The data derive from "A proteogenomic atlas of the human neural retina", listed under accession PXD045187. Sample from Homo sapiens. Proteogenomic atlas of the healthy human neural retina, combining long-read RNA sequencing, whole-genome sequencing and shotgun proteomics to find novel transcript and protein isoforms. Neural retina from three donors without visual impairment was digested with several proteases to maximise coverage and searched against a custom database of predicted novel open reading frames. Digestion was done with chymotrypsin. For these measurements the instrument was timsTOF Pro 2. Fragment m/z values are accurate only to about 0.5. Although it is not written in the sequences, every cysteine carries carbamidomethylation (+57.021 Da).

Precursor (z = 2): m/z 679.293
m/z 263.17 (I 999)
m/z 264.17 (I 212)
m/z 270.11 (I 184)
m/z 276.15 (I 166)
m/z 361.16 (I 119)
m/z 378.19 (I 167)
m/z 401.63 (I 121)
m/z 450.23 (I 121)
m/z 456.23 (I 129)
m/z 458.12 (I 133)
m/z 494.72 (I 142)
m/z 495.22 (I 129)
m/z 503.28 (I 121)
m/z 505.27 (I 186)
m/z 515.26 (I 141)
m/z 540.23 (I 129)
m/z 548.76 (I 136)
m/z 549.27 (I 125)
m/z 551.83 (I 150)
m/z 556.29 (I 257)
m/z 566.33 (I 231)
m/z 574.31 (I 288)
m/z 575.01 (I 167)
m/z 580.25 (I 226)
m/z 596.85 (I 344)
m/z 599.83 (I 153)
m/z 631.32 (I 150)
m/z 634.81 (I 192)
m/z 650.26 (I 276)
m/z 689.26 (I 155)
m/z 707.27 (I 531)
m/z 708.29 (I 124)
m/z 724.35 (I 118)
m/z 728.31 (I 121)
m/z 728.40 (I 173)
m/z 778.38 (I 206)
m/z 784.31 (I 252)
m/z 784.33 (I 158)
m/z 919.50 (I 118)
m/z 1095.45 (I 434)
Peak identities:
y2	263.17
y3	378.19
y5	580.25
y7	784.31
b3	276.15
b6	503.28
b7	574.31
b8	631.32
b9	778.38
b12	1095.45
b7-H2O	556.29
a4 or y3-NH3	361.16
Rank 1: TSSLGGAGFSDDPF
Conf.: 0.90
Modified residues: none
Chemical formula: C59H84N14O23
Intensity explained: 41%
Bonds covered: 7 of 13
Protein: Epidermal growth factor receptor substrate 15-like 1 (EPS15L1, Q9UBC2)
Location: 757-770
Measured neutral mass: 1356.571 Da
Order not fixed by the main ion series: T1-S3, L4-G6, S10-D11, P13-F14